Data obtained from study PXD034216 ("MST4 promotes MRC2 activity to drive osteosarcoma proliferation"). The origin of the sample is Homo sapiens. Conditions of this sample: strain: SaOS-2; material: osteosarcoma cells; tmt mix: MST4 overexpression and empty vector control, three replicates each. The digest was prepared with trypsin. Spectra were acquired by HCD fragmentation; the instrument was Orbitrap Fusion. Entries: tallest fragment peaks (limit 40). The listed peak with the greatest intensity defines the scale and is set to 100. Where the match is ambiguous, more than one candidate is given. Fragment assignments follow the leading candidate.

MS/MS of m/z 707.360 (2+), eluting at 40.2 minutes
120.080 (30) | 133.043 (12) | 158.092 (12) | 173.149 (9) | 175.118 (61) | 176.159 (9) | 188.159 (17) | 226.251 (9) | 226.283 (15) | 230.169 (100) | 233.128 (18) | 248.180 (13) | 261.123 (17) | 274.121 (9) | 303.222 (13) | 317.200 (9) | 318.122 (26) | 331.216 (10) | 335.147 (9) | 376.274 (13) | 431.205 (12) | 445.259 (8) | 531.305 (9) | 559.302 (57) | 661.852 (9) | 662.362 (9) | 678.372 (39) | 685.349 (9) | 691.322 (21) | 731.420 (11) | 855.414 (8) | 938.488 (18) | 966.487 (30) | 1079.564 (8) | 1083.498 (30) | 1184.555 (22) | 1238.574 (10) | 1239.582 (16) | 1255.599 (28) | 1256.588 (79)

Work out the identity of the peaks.
175.12 y(1), 335.15 y(2), 855.41 y(6), 1083.50 y(9), 331.22 b(1), 445.26 b(3), 559.30 b(4), 966.49 b(7), 1079.56 b(8), 158.09 y(1)-17, 318.12 y(2)-17, 431.21 y(3)-17, 691.32 y(5)-17, 303.22 a(1), 531.31 a(4), 938.49 a(7), 233.13 int(PY-28), 261.12 int(PY), 274.12 int(LC[+57.0215]), 120.08 immonium F, 133.04 immonium C(cam), 230.17 tag ion

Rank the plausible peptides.
[+229.1629]-TGGNFPYLC[+57.0215]R - 99%

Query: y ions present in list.
y1, y2, y6 and y9.

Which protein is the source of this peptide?
Maspardin (SPG21, Q9NZD8), residues 252 to 261.

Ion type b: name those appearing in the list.
b1, b3, b4, b7 and b8.

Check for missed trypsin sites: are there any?
No, none.